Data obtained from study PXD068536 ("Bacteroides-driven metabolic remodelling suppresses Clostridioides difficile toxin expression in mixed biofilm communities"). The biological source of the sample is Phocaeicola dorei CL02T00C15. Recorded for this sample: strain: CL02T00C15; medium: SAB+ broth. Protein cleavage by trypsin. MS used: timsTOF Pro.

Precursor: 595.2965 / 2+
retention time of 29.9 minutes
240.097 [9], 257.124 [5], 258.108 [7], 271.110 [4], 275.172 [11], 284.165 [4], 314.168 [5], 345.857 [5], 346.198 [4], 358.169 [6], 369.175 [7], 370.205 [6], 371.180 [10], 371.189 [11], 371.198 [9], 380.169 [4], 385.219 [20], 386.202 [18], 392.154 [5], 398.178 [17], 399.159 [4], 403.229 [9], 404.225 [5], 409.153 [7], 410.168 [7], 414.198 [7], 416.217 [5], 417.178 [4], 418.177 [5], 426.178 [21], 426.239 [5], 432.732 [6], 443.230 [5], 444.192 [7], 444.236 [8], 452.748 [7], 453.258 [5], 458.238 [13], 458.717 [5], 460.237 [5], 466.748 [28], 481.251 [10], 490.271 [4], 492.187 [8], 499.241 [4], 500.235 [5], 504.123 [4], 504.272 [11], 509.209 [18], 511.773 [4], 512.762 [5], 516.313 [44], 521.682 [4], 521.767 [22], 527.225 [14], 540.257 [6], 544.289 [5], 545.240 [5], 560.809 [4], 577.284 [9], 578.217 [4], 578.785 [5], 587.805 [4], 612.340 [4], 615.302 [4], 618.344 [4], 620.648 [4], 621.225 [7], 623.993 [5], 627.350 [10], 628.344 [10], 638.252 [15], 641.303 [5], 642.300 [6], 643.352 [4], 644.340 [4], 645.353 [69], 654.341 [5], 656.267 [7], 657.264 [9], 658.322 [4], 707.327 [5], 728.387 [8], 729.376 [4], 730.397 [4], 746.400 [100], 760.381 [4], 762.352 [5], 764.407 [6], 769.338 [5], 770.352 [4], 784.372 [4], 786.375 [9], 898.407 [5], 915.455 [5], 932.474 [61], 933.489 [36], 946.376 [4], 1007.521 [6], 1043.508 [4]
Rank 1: EQWTEIQQK - 99%
PTMs: none
Precursor error: +0.8 ppm
Intensity explained: 55%
Backbone bonds with an ion: 6 of 8
Order taken from the database: E1-Q2, Q8-K9
Peak annotations: 275.172 (y2), 403.229 (y3), 516.313 (y4), 645.353 (y5), 746.400 (y6), 932.474 (y7), 466.748 (y7++), 258.108 (b2), 444.192 (b3), 545.240 (b4), 385.219 (y3-H2O), 386.202 (y3-NH3), 627.350 (y5-H2O), 728.387 (y6-H2O), 729.376 (y6-NH3), 915.455 (y7-NH3), 458.238 (y7-NH3++), 1043.508 (y8-NH3), 521.767 (y8-H2O++), 240.097 (b2-H2O), 426.178 (b3-H2O), 527.225 (b4-H2O), 656.267 (b5-H2O), 657.264 (b5-NH3), 769.338 (b6-H2O), 898.407 (b7-NH3), 257.124 (internal QQ), 370.205 (internal IQQ), 371.189 (internal EIQ), 417.178 (internal WTE)